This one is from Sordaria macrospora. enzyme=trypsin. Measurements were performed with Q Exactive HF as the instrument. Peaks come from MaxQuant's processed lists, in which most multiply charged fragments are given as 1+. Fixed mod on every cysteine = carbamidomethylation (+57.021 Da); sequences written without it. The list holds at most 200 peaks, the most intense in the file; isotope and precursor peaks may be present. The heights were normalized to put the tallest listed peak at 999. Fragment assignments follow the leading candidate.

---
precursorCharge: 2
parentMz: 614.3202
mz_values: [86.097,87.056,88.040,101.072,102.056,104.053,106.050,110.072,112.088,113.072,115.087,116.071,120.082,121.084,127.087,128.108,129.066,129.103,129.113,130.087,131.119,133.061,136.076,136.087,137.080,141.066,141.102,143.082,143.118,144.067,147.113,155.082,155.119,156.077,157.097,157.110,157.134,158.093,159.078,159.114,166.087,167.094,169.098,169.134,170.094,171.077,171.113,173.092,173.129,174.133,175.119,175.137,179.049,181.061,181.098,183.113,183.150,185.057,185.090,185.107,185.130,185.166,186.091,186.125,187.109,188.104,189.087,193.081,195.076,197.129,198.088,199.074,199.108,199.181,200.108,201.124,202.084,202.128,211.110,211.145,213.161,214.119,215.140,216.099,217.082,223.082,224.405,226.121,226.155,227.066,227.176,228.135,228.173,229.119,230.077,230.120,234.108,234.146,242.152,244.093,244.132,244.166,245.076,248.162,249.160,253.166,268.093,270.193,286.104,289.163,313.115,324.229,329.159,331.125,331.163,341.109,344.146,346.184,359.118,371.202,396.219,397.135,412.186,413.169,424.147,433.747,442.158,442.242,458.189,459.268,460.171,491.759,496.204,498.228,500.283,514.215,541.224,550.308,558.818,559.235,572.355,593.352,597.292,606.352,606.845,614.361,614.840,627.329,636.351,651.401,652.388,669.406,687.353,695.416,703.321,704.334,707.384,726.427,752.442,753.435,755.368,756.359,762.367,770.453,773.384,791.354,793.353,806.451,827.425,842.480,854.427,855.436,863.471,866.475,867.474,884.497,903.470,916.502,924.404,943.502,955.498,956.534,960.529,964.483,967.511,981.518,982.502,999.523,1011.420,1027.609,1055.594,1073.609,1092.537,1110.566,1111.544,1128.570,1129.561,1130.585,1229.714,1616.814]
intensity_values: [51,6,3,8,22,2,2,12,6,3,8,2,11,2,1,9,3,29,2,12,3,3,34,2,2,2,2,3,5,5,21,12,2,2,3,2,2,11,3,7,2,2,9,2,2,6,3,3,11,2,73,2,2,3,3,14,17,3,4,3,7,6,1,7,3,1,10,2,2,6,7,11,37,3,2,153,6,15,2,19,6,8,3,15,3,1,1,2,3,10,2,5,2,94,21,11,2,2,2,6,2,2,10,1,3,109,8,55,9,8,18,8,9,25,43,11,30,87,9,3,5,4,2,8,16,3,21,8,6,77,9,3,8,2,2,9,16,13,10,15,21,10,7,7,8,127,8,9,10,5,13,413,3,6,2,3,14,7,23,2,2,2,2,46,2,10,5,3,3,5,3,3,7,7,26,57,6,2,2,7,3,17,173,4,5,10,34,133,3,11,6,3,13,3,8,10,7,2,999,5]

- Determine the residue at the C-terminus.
  Residue: arginine (R).

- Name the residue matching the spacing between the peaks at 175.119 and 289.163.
  The distance between the peaks is 114.044, which fits the residue mass of asparagine (N), 114.043.

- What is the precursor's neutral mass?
  Evaluating 2 × (m/z − 1.00728) gives 1226.626 Da.

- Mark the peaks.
  175.119: y(1), 289.163: y(2), 346.184: y(3), 459.268: y(4), 572.355: y(5), 669.406: y(6), 770.453: y(7), 884.497: y(8), 999.523: y(9), 1128.570: y(10), 229.119: b(2), 344.146: b(3), 458.189: b(4), 559.235: b(5), 157.110: y(1)-18, 158.093: y(1)-17, 329.159: y(3)-17, 442.242: y(4)-17, 752.442: y(7)-18, 753.435: y(7)-17, 867.474: y(8)-17, 433.747: y(8)-18^2+, 981.518: y(9)-18, 982.502: y(9)-17, 1110.566: y(10)-18, 1111.544: y(10)-17, 211.110: b(2)-18, 541.224: b(5)-18, 201.124: a(2), 143.118: internal LG-28, 171.113: internal LG, 181.098: internal TP-18, 183.150: internal PI-28, 188.104: internal NT-28, 198.088: internal NT-18, 199.108: internal TP, 199.181: internal IL-28, 202.084: internal DN-28, 211.145: internal PI, 216.099: internal NT, 217.082: internal ED-28, 227.066: internal ED-18, 227.176: internal IL, 230.077: internal DN, 245.076: internal ED, 313.115: internal DNT-18, 324.229: internal PIL, 331.125: internal DNT, 341.109: internal EDN-18, 359.118: internal EDN, 460.171: internal EDNT, 86.097: L/I immonium, 87.056: N immonium, 88.040: D immonium, 102.056: E immonium, 112.088: R-17 immonium, 129.113: R immonium, 202.128: a(2) isotope, 230.120: b(2) isotope

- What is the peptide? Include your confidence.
  #1 VEDNTPILGNR, probability 0.99

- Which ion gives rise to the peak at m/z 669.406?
  Ion y(6) is the peak at m/z 669.406: the last 6 residues (PILGNR), charge 1+.

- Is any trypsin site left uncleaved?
  Missed cleavages: none.